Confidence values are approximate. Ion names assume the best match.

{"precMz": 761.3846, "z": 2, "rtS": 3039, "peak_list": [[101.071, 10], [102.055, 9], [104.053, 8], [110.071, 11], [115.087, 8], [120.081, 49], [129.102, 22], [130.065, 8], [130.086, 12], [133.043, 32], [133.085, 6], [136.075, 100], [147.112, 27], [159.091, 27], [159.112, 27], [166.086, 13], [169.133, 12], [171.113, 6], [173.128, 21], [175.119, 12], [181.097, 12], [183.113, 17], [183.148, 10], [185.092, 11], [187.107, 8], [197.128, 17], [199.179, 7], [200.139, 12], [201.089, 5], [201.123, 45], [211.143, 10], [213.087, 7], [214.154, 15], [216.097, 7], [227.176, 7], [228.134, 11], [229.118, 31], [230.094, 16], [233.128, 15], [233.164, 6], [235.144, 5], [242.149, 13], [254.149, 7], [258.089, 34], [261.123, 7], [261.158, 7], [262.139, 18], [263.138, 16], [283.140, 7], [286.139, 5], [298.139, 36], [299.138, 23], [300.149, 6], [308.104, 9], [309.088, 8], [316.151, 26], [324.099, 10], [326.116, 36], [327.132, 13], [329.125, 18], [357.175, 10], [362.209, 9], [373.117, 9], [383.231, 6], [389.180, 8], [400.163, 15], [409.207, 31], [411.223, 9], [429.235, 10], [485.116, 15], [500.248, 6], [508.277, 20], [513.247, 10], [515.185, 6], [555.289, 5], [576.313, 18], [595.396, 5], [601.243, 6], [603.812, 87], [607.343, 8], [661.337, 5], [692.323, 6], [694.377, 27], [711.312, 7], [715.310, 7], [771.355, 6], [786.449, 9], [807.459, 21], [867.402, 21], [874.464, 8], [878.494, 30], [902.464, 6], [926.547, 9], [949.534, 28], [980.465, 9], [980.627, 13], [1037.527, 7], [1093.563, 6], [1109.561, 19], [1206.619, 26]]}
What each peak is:
- 147.112: y1 +K
- 262.139: y2 +D
- 409.207: y3 +F
- 508.277: y4 +V
- 607.343: y5 +V
- 694.377: y6 +S
- 807.459: y7 +L
- 878.494: y8 +A
- 949.534: y9 +A
- 1109.561: y10 +C(+57.02)
- 555.289: y10++
- 1206.619: y11 +P
- 603.812: y11++
- 201.123: b2 +LS
- 316.151: b3 +D
- 715.310: b7
- 129.102: y1-H2O
- 130.086: y1-NH3
- 183.113: b2-H2O
- 298.139: b3-H2O
- 173.128: a2
- 329.125: int(PC(+57.02)A)
- 373.117: int(DPC(+57.02))
- 400.163: int(PC(+57.02)AA)
- 513.247: int(PC(+57.02)AAL)
- 120.081: imm. F
- 133.043: imm. C(cam)
Proposed peptide: LSDPC(+57.02)AALSVVFDK
ID confidence: confident
Other contenders: nothing close
Modified residues: carbamidomethylation on C5; Calculated monoisotopic mass: 1520.7545 Da; Explained intensity: 43%; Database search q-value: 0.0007; Neutral mass: 1520.755 Da; Termini: one end was not made by the enzyme; Stretches of unproven order: L1-S2

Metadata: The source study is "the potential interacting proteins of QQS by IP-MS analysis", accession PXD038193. Sample origin: Arabidopsis thaliana. Conditions of this sample: material: anthers; time: flower stage 12-15; genotype: QQS overexpression (35S:QQS-Flag); extract: anti-FLAG immunoprecipitation. Proteins were digested with trypsin. MS2 spectra: HCD, acquired on LTQ.